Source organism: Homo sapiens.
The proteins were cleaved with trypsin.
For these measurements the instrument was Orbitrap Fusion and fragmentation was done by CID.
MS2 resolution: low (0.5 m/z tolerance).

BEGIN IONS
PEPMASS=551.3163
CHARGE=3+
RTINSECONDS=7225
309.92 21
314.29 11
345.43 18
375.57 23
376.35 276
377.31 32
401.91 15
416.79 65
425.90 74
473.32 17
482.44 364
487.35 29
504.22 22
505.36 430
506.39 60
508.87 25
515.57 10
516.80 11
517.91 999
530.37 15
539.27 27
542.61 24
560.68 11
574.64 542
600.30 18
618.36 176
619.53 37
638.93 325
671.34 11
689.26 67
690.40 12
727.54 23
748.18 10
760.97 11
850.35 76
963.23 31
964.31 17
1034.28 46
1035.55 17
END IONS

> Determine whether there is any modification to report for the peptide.
Yes. Reportable: a TMT 6/10/11-plex tag on the N-terminus and a TMT 6/10/11-plex tag on K11.

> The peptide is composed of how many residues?
A total of 11 residues.

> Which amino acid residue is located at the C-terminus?
Lysine, i.e. K.

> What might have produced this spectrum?
[TMT6plex]-TSMETALALEK[TMT6plex] - 99%

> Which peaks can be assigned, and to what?
376.35 y1+; 505.36 y2+; 618.36 y3+; 309.92 y3++; 689.26 y4+; 850.35 b6+; 425.90 b6++; 482.44 b7++; 517.91 b8++; 574.64 b9++; 638.93 b10++; 487.35 y2-H2O+; 416.79 b6-H2O++; 508.87 b8-H2O++; 377.31 y1+ isotope; 506.39 y2+ isotope; 619.53 y3+ isotope; 690.40 y4+ isotope